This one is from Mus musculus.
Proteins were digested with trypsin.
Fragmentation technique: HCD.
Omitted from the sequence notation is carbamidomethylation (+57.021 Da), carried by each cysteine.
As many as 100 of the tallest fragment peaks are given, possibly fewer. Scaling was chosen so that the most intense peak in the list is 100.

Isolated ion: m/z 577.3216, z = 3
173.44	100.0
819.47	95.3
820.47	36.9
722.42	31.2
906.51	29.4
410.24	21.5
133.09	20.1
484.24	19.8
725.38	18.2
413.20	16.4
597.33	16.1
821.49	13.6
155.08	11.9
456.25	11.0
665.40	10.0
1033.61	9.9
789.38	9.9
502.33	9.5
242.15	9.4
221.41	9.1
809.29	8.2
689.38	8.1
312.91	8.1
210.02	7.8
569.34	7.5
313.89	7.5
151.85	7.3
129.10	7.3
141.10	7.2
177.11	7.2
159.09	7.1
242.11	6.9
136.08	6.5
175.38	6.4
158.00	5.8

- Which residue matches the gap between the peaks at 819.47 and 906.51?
  The interval measures 87.04 and matches serine (S), residue mass 87.03.

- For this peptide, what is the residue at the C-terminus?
  Residue: arginine (R).

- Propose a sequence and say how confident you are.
  APSEVIQVSPGYTLIR
Match probability: 0.99

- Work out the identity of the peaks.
  y4 502.33 | y5 665.40 | y6 722.42 | y7 819.47 | y7^2+ 410.24 | y8 906.51 | b5 484.24 | b7 725.38 | a2 141.10 | a5 456.25 | int(PG) 155.08 | int(IQ) 242.15 | int(PSEV) 413.20 | imm(Y) 136.08

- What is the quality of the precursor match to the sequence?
  Using the theoretical m/z of 577.3210, one obtains an error of +1.1 ppm.

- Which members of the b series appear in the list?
  b5 and b7.